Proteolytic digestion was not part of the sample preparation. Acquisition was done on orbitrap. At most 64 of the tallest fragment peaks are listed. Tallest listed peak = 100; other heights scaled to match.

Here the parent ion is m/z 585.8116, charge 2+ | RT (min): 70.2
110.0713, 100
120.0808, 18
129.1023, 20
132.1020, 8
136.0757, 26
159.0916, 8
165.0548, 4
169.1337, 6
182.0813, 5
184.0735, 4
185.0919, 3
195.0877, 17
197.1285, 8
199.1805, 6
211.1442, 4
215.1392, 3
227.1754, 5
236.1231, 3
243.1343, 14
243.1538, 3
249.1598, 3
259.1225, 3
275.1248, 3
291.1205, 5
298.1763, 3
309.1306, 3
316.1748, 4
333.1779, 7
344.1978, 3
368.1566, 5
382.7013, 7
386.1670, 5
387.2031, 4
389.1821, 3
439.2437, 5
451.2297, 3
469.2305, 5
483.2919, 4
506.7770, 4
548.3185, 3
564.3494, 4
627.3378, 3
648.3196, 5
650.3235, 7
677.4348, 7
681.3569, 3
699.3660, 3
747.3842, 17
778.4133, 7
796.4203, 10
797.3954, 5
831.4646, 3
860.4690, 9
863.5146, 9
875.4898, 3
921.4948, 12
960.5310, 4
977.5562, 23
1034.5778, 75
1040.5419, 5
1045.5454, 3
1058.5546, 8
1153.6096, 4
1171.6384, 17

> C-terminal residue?
L/I, leucine or isoleucine.

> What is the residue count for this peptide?
10 residues long.

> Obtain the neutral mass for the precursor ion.
1169.609 Da, where the mass equals 2 times (m/z − 1.00728).

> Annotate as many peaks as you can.
110.0713,imm(H)
120.0808,imm(F)
243.1343,y2-H2O
132.1020,y1
650.3235,b6
797.3954,b7
298.1763,b3
185.0919,b2

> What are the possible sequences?
SPLHNTFLEL - 0.95
Likely also present: HGNWIRLYL (2+, m/z 586.32): b2 195.0877, b3 309.1306, y4 564.3494, y5 677.4348, y6 863.5146, y7 977.5562, y8 1034.5778, b8 1040.5419